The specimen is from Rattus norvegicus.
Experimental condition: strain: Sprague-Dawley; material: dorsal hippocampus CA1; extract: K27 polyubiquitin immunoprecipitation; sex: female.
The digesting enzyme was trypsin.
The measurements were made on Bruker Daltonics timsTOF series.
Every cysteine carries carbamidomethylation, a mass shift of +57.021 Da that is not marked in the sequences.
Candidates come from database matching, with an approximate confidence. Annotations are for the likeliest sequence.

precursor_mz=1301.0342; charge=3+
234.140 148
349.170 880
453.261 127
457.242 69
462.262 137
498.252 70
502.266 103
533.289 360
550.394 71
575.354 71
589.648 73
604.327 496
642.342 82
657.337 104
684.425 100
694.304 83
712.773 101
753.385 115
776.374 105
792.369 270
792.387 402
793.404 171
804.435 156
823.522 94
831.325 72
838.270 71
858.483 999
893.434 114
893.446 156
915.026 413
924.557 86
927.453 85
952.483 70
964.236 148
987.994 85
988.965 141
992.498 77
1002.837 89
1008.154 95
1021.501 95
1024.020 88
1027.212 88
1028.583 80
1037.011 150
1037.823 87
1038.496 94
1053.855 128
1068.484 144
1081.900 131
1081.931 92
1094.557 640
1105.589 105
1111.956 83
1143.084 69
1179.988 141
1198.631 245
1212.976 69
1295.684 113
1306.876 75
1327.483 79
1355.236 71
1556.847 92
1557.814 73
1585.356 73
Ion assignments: y2 +SK (234.14) | y3 +D (349.17) | y4 +L (462.26) | y5 +A (533.29) | y6 +A (604.33) | y8 +GM (792.39) | y9 +T (893.43) | y10 +V (992.50) | y11 +L (1105.59) | y17 2+ (858.48) | y18 2+ +L (915.03) | b13 2+ (793.40) | b17 2+ (1037.01) | b20 2+ +LPL (1198.63) | b23 2+ +IIS (1355.24) | int. LQM(ox)L (502.27)
Hits:
1) YFSFPGELLMRMLQM(ox)LVLPLIISSLVTGMAALDSK: more likely than not
2) YFSFPGELLM(ox)RMLQMLVLPLIISSLVTGMAALDSK: less likely
3) YFSFPGELLMRM(ox)LQMLVLPLIISSLVTGMAALDSK: less likely
The peaks do not settle the modification site.
From protein: Excitatory amino acid transporter 1 (Slc1a3, P24942); Organism: Rattus norvegicus